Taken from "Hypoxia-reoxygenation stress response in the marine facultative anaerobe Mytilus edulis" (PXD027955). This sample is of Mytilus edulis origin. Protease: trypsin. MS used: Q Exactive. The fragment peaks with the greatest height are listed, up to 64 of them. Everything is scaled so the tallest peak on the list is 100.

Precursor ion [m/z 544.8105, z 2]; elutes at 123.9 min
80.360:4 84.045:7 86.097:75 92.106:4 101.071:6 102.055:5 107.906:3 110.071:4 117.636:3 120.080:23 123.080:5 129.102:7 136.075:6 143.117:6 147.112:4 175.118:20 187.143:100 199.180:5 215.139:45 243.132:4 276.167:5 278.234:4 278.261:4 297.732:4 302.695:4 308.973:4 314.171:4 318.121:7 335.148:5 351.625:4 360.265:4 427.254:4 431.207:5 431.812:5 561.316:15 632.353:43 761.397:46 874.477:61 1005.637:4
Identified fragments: [(175.118, "y1 +R"), (335.148, "y2 +C(cam)"), (561.316, "y4 +LL"), (632.353, "y5 +A"), (761.397, "y6 +E"), (874.477, "y7 +L"), (215.139, "b2 +TL"), (318.121, "y2-NH3"), (431.207, "y3-NH3"), (187.143, "a2"), (243.132, "internal LE"), (314.171, "internal LEA"), (427.254, "internal LLEA"), (84.045, "imm. E-H2O"), (86.097, "imm. L/I"), (102.055, "imm. E")]
Sequence: TLLEALLC(cam)R
Confidence: almost certain
Runners-up: -
Formula: C47H85N13O14S
Intensity explained: 78%
Backbone bonds with an ion: 6 of 8
Organism: Mytilus edulis
Precursor neutral mass: 1087.606 Da